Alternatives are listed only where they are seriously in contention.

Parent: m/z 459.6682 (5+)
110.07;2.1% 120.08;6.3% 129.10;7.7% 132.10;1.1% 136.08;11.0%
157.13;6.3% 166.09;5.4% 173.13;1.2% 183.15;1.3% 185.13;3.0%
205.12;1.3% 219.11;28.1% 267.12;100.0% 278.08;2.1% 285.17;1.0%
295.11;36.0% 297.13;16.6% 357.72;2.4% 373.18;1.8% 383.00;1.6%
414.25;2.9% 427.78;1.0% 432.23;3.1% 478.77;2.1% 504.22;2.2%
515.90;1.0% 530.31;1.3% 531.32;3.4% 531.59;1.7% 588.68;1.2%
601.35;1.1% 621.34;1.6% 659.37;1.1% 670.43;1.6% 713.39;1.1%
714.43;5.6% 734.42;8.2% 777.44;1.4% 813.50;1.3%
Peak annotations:
414.25  y8^2+
478.77  y9^2+
713.39  y13^2+
777.44  y14^2+
588.68  y16^3+
285.17  b2
432.23  b3
734.42  b12^2+
120.08  immonium F
Top hit: RQFVPIKVEQIEAGTPGRLR (fairly confident, 90%)
Mods: none
Mass error: +1.2 ppm
Share of listed intensity explained: 10%
Cleavages seen: 7 of 19
Species: Homo sapiens
Measured neutral mass: 2293.305 Da
Order not shown by the fragments: R1-Q2, P5-I6, V8-I11, A13-R20

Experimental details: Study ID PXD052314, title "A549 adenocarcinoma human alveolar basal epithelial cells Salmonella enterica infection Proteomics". Species listed for the study: Escherichia coli and Homo sapiens. Sample details: strain: A549; material: cells. Sample preparation did not include digestion with a protease. These are HCD spectra acquired on Orbitrap Exploris 480.